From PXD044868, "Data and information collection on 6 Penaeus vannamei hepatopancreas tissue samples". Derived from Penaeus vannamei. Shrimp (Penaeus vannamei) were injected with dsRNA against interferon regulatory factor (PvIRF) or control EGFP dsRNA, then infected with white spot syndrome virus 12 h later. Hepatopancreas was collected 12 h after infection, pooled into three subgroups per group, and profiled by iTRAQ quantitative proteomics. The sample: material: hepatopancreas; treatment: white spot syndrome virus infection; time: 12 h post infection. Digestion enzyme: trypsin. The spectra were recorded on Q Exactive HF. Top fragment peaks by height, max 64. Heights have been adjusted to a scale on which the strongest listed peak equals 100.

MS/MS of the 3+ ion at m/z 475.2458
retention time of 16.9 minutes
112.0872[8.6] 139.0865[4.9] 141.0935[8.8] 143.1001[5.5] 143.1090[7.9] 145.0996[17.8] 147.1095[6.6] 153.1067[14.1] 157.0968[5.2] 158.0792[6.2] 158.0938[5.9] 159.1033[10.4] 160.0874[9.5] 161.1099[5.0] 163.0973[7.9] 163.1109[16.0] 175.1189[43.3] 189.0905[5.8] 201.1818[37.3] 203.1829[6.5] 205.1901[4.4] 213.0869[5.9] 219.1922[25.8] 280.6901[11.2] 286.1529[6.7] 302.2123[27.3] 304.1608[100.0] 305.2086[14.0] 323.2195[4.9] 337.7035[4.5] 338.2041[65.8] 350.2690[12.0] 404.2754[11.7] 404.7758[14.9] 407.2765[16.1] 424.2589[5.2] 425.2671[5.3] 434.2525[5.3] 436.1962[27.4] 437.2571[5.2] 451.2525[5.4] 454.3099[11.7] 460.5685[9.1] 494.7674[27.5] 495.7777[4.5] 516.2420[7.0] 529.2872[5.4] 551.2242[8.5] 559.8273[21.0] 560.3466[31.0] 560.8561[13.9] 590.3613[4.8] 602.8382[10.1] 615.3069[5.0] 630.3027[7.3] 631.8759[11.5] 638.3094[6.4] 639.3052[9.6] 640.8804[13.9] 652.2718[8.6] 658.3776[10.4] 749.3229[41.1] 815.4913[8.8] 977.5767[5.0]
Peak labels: 175.1189 = y1, 436.1962 = y3, 551.2242 = y4, 652.2718 = y5, 749.3229 = y6, 404.2754 = b1, 280.6901 = b2²⁺, 338.2041 = b3²⁺, 437.2571 = b5²⁺, 494.7674 = b6²⁺, 158.0938 = y1-NH3, 658.3776 = b3-NH3, 112.0872 = immonium R-NH3
Candidates, best first:
1) (+304.21)-VRDPTDC(+57.02)TR [99%]
Elemental formula: C50[13C]7H98N19[15N]O20S; Calculated mass: 1422.7192 Da; Measured neutral mass: 1422.716 Da; Order taken from the database: C7-T8